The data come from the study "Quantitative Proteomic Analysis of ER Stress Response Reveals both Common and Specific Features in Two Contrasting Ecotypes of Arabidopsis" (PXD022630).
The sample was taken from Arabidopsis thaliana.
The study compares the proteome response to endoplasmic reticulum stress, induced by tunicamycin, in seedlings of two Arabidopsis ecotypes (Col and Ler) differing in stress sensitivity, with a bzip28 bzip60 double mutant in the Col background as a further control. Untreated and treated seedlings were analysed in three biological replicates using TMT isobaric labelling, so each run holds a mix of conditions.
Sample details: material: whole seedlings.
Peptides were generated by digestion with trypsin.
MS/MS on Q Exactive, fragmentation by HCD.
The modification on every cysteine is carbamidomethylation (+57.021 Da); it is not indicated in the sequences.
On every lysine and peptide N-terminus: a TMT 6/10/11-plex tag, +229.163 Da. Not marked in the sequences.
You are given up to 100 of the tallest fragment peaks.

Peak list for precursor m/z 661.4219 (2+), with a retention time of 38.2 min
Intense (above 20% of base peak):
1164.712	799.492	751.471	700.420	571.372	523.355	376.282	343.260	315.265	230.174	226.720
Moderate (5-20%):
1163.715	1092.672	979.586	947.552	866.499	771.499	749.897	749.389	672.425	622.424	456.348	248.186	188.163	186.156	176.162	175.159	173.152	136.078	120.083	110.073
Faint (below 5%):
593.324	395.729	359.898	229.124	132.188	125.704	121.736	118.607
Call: LLDEVFK [99%]
Chemical formula: C57[13C]8H106N10[15N]2O16
Theoretical neutral mass: 1320.8059 Da
Share of listed intensity explained: 66%
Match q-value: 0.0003
Taxon: Arabidopsis thaliana
Precursor neutral mass: 1320.829 Da
Ions assigned:
120.083: immonium F
229.124: int. LD
230.174: cleaved tag
315.265: a1
343.260: b1
376.282: y1
456.348: b2
523.355: y2
571.372: b3
622.424: y3
672.425: a4
700.420: b4
751.471: y4
771.499: a5
799.492: b5
866.499: y5
979.586: y6